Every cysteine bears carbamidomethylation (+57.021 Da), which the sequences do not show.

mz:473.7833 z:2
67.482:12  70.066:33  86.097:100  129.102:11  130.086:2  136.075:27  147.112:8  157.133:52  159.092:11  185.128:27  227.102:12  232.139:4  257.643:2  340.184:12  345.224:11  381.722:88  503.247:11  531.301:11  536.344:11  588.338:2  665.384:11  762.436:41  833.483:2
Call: IAPELYLK
Reliability: 0.99
PTMs: none
Molecular formula: C46H75N9O12
Share of listed intensity explained: 89%
Backbone bonds with an ion: 4 of 7
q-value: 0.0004
Organism: Pseudomonas putida
Measured neutral mass: 945.552 Da
Ions assigned:
67.482:12(?)  70.066:33(imm(P))  86.097:100(imm(L/I))  129.102:11(y1-H2O)  130.086:2(y1-NH3)  136.075:27(imm(Y))  147.112:8(y1)  157.133:52(a2)  159.092:11(?)  185.128:27(b2)  227.102:12(PE internal)  232.139:4(?)  257.643:2(?)  340.184:12(PEL internal)  345.224:11(?)  381.722:88(y6 2+)  503.247:11(PELY internal)  531.301:11(?)  536.344:11(y4)  588.338:2(?)  665.384:11(y5)  762.436:41(y6)  833.483:2(?)

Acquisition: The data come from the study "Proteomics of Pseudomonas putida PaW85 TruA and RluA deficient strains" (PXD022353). Organism: Pseudomonas putida KT2440. Sample details: strain: PaW85 (KT2440 isogenic); material: whole cells; genotype: rluA deletion; medium: M9 glucose + casamino acids; time: mid-log phase. Enzymatic digestion was performed using trypsin. The peptides were measured on LTQ Orbitrap XL.